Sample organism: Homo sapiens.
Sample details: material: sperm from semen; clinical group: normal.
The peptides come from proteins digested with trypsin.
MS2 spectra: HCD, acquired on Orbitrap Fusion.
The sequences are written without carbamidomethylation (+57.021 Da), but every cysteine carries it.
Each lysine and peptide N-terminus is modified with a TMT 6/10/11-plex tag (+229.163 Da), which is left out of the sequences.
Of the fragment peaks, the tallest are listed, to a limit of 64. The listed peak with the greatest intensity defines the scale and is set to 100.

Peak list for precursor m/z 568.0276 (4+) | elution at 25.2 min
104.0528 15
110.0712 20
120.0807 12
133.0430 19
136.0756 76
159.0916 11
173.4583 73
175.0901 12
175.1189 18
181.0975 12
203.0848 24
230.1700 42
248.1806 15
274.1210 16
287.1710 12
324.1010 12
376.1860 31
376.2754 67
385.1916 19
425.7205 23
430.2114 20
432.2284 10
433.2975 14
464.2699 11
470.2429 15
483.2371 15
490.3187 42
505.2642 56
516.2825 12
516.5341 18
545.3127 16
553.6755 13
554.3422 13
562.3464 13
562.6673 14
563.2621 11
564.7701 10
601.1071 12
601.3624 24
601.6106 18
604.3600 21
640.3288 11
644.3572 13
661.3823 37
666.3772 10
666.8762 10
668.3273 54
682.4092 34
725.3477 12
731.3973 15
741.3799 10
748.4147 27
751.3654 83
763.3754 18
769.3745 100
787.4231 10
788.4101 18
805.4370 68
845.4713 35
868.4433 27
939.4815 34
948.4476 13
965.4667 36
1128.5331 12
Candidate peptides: {"SGMYTVAMAYCGSGNNK": "very strong, 99%"}
Mods: only the fixed ones; Formula: C90[13C]8H155N23[15N]2O30S3; Calculated monoisotopic mass: 2268.0743 Da; Mass error: +3.1 ppm; Explained intensity: 61%; Backbone bonds with an ion: 13 of 16; Taxon: Homo sapiens; Observed mass: 2268.081 Da; Residues whose order the peaks leave open: S1-M3, M8-A9
Peak assignments:
y1	376.2754
y2	490.3187
y3	604.3600
y4	661.3823
y5	748.4147
y6	805.4370
y7	965.4667
y7++	483.2371
y8	1128.5331
y8++	564.7701
b3	505.2642
b4	668.3273
b5	769.3745
b6	868.4433
b7	939.4815
y4-NH3	644.3572
y6-H2O	787.4231
y6-NH3	788.4101
b5-H2O	751.3654
a4	640.3288
a5	741.3799
internal AM-CO	175.0901
internal AM	203.0848
internal AMA	274.1210
internal YC	324.1010
immonium M	104.0528
immonium C(cam)	133.0430
immonium Y	136.0756
whole tag	230.1700